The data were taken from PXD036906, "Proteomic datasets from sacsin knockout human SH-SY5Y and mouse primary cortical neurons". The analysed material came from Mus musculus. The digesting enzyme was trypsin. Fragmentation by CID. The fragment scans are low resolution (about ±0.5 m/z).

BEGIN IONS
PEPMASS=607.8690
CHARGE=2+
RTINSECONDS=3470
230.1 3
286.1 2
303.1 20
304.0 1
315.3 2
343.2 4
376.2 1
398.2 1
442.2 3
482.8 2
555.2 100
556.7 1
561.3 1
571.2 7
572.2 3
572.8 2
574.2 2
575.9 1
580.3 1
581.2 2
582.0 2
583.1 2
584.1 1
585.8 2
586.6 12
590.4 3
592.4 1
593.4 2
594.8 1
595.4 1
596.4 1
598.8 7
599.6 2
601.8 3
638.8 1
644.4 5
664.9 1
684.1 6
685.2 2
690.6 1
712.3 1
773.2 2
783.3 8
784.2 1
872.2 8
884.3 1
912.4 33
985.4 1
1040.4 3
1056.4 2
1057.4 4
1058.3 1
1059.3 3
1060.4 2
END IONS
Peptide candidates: {"[TMT6plex]-IVELVEQR": "99%"}
Theoretical neutral mass: 1213.7233 Da
Protein match: Spectrin beta chain (Sptbn4, Q8VIE5)
Position in protein: 968-975
Species: Mus musculus
Observed mass: 1213.723 Da
Residues whose order the peaks leave open: none
Annotated peaks:
y2 +QR: 303.1
y6: 773.2
y7 +V: 872.2
b1 +[TMT6plex]-I: 343.2
b2 +V: 442.2
b3 +E: 571.2
b4 +L: 684.1
b5 +V: 783.3
b6 +E: 912.4
b7 +Q: 1040.4
y2-NH3: 286.1
precursor-H2O^2: 598.8
b3+i: 572.2
b4+i: 685.2
b5+i: 784.2